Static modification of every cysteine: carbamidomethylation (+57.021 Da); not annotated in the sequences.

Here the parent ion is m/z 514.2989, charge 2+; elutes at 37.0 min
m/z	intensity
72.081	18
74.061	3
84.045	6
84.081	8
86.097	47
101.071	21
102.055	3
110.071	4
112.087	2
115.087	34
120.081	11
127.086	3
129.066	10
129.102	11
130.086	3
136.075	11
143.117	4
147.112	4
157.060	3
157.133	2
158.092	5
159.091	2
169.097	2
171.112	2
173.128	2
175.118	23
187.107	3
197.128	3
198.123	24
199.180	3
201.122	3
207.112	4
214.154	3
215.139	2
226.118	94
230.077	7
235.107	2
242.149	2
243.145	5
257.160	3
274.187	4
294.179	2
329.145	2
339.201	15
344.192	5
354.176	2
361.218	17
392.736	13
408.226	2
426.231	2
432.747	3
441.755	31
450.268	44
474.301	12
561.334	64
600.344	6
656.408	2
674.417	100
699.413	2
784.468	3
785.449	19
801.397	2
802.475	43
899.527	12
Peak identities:
* 175.118 = y1
* 274.187 = y2
* 361.218 = y3
* 474.301 = y4
* 561.334 = y5
* 674.417 = y6
* 802.475 = y7
* 899.527 = y8
* 450.268 = y8++
* 129.066 = b2
* 226.118 = b3
* 354.176 = b4
* 158.092 = y1-NH3
* 257.160 = y2-NH3
* 344.192 = y3-NH3
* 656.408 = y6-H2O
* 784.468 = y7-H2O
* 785.449 = y7-NH3
* 392.736 = y7-H2O++
* 441.755 = y8-NH3++
* 101.071 = a2
* 198.123 = a3
* 169.097 = AP internal
* 173.128 = LS-CO internal
* 187.107 = SV internal
* 201.122 = LS internal
* 214.154 = QL-CO internal
* 242.149 = QL internal
* 339.201 = PQL internal
* 426.231 = PQLS internal
* 72.081 = imm(V)
* 84.045 = imm(Q-NH3)
* 86.097 = imm(L/I)
* 112.087 = imm(R-NH3)
ID: GAPQLSISVR (0.99)
Precursor mass error: +1.0 ppm | Explained intensity: 81% | Backbone bonds with an ion: 8 of 9 | Protein: Uncharacterized protein (PHATRDRAFT_49286, B7GA37) | Protein positions: 58-67 | Species: Phaeodactylum tricornutum | Specificity: one end was not made by the enzyme

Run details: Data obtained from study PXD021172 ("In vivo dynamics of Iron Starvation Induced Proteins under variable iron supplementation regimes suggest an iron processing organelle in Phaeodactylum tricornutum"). The biological material was derived from Phaeodactylum tricornutum. Sample details: material: cells. Proteins were digested with trypsin. Instrument = Q Exactive Plus.